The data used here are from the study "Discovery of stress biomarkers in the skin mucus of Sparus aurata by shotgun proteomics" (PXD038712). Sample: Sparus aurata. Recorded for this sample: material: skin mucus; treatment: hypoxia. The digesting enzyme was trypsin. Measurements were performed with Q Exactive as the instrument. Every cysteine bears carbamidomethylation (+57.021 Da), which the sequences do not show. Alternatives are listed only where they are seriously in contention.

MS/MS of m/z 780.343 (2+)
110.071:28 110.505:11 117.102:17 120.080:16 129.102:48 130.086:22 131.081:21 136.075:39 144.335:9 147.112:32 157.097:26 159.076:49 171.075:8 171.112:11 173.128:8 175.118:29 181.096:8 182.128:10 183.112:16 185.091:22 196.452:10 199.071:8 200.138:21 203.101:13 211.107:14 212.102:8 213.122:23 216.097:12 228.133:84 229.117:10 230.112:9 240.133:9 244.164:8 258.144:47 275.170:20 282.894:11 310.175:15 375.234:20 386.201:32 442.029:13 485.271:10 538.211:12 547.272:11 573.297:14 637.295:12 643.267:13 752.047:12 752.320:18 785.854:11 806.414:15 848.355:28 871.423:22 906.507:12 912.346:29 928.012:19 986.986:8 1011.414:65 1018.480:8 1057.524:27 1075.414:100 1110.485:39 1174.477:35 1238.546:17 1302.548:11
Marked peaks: 175.118 -> y1 +R, 375.234 -> y3 +SL, 637.295 -> y5 +M(ox)D, 752.320 -> y6 +D, 912.346 -> y7 +C, 1075.414 -> y8 +Y, 538.211 -> y8++, 1174.477 -> y9 +V, 1302.548 -> y10 +Q, 159.076 -> b2 +SA, 258.144 -> b3 +V, 386.201 -> b4 +Q, 485.271 -> b5 +V, 573.297 -> y5-CH4SO, 848.355 -> y7-CH4SO, 1011.414 -> y8-CH4SO, 1110.485 -> y9-CH4SO, 1238.546 -> y10-CH4SO, 643.267 -> y10-NH3++, 240.133 -> b3-H2O, 131.081 -> a2, 136.075 -> Imm-Y
First choice: SAVQVYCDM(ox)DSLR, 0.99
Formula: C63H102N18O24S2
Calculated monoisotopic mass: 1558.6756 Da
Matched intensity: 47%
Bond coverage: 9 of 12
Precursor neutral mass: 1558.671 Da
Residues the ladder does not order: S1-A2, M9-D10, S11-L12